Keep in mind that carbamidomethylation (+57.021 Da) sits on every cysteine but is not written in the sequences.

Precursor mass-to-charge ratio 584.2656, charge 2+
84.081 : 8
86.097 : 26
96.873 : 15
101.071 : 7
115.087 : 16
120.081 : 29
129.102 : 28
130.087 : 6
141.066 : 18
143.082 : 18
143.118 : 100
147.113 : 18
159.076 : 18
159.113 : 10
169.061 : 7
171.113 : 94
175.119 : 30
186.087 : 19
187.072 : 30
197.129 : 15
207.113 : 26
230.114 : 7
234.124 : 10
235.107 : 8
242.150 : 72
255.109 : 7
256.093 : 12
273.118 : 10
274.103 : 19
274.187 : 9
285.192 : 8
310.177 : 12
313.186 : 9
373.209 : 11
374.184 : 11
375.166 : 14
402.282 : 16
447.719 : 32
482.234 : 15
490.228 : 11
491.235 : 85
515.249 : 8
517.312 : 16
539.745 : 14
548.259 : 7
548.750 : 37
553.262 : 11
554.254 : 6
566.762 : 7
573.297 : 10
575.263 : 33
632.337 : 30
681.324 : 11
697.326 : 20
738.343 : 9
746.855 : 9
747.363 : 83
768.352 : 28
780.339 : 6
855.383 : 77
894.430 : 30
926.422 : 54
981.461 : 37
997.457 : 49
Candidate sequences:
* AN(+0.98)SFDDDKVR (0.95)
Modified residues: deamidation on N2 | Theoretical neutral mass: 1166.5204 Da | Share of listed intensity explained: 40% | Cleavages seen: 9 of 9 | Precursor neutral mass: 1166.517 Da | Stretches of unproven order: none
Ion assignments: 84.081 = imm(K-NH3) | 120.081 = imm(F) | 159.076 = a2 | 169.061 = b2-H2O | 175.119 = y1 | 187.072 = b2 | 256.093 = b3-H2O | 274.103 = b3 | 274.187 = y2 | 374.184 = y6++ | 402.282 = y3 | 447.719 = y7++ | 482.234 = y8-H2O++ | 491.235 = y8++ | 517.312 = y4 | 539.745 = y9-H2O++ | 548.750 = y9++ | 575.263 = precursor-H2O++ | 632.337 = y5 | 747.363 = y6 | 894.430 = y7 | 981.461 = y8

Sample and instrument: The sample: organism: Synechococcus; treatment: cyanophage infection. Proteolytic enzyme: trypsin. Instrument: Q Exactive; fragmentation: HCD.